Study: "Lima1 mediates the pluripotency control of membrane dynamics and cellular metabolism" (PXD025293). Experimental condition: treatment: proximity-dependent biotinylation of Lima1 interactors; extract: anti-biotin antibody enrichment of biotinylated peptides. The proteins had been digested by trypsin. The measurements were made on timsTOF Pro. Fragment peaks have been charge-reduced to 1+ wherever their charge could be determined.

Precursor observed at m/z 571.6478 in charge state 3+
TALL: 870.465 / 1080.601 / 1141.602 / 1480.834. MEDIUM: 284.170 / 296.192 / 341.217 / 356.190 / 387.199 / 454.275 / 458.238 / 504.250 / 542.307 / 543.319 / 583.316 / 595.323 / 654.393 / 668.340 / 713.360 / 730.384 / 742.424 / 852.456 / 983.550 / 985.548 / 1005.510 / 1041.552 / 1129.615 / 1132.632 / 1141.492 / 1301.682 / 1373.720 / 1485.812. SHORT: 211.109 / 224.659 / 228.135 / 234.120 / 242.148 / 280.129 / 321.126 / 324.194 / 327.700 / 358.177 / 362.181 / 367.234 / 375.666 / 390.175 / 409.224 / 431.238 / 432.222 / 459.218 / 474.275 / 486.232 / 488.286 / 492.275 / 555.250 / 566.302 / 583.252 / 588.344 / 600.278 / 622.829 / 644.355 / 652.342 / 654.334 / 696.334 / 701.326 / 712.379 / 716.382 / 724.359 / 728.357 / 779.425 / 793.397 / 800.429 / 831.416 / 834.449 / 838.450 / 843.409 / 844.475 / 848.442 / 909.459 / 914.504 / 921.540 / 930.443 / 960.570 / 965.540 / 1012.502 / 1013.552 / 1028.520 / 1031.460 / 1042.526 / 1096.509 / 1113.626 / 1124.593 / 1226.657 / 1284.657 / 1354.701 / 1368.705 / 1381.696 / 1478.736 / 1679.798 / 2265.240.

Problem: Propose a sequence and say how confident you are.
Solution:
  LNLAGNFLESLSGLHK, 99%

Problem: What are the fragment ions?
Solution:
284.170,y(2) +HK
454.275,y(4) +GL
654.393,y(6) +LS
327.700,y(6) 2+
870.465,y(8) +ES
983.550,y(9) +L
492.275,y(9) 2+
622.829,y(11) 2+ +NF
1301.682,y(12) +G
1485.812,y(14) +LA
800.429,y(15) 2+ +N
228.135,b(2) +LN
341.217,b(3) +L
583.316,b(6) +AGN
730.384,b(7) +F
852.456,y(8)-H2O
965.540,y(9)-H2O
1226.657,y(11)-H2O
1284.657,y(12)-NH3
1354.701,y(13)-H2O
211.109,b(2)-NH3
324.194,b(3)-NH3
712.379,b(7)-H2O
713.360,b(7)-NH3
1042.526,b(10)-NH3
242.148,int. LAG
356.190,int. NLAG
390.175,int. AGNF
432.222,int. GNFL

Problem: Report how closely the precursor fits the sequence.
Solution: The calculated m/z equals 571.6492; accordingly, the error equals -2.4 ppm.

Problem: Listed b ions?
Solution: b2, b3, b6 and b7.

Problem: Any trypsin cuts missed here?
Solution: Missed sites: 0.

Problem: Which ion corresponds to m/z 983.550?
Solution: Identity of m/z 983.550: y(9) - the last 9 residues (LESLSGLHK), charge 1+.